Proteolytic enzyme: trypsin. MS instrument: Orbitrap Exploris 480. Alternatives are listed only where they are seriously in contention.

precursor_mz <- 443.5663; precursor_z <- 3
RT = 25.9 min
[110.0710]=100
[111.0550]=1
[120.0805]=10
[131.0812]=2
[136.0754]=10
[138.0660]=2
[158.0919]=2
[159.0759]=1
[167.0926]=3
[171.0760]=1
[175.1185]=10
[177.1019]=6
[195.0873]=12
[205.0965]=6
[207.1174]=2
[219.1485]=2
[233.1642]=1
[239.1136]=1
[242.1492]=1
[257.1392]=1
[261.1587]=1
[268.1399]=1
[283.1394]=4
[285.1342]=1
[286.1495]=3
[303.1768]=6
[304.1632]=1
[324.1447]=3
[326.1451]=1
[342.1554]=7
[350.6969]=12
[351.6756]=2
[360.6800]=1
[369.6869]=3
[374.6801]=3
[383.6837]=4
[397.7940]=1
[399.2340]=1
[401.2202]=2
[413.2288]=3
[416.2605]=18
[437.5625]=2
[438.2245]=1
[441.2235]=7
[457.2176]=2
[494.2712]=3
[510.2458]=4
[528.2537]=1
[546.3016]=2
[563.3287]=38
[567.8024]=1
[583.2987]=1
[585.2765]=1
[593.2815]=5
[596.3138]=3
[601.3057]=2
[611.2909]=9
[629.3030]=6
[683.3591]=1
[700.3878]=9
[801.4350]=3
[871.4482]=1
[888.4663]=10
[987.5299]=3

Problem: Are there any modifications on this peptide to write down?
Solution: None to report.

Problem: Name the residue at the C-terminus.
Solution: It is arginine (R).

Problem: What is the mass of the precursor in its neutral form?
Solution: First m/z − 1.00728, then × 3: 1327.677 Da.

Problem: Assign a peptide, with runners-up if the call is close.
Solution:
1) HGFVSTHFLQR	99%

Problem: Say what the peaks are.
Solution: {"y1": 175.1185, "y2": 303.1768, "y3": 416.2605, "y4": 563.3287, "y5": 700.3878, "y5 2+": 350.6969, "y6": 801.4350, "y6 2+": 401.2202, "y7": 888.4663, "y8": 987.5299, "y8 2+": 494.2712, "y9 2+": 567.8024, "y10 2+": 596.3138, "b2": 195.0873, "b3": 342.1554, "b4": 441.2235, "b5": 528.2537, "b6": 629.3030, "b7 2+": 383.6837, "b8 2+": 457.2176, "y1-NH3": 158.0919, "y2-NH3": 286.1495, "y3-NH3": 399.2340, "y4-NH3": 546.3016, "y5-NH3": 683.3591, "y7-NH3": 871.4482, "b3-H2O": 324.1447, "b5-H2O": 510.2458, "b6-H2O": 611.2909, "b7-H2O 2+": 374.6801, "a2": 167.0926, "a4": 413.2288, "a6": 601.3057, "precursor-H2O 3+": 437.5625, "internal-GF-CO": 177.1019, "internal-GF": 205.0965, "internal-FL-CO": 233.1642, "internal-TH": 239.1136, "internal-LQ": 242.1492, "internal-HF-CO": 257.1392, "internal-FL": 261.1587, "internal-HF": 285.1342, "internal-GFV": 304.1632, "internal-STH": 326.1451, "Imm-H": 110.0710, "Imm-F": 120.0805}

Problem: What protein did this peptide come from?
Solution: Nuclear receptor coactivator 3 (NCOA3, Q9Y6Q9), residues 361 to 371.

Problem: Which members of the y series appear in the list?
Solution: y1, y2, y3, y4, y5, y6, y7, y8, y9 and y10.

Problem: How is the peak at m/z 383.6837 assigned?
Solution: m/z 383.6837, ion b7 2+, the first 7 residues (HGFVSTH), charge 2+.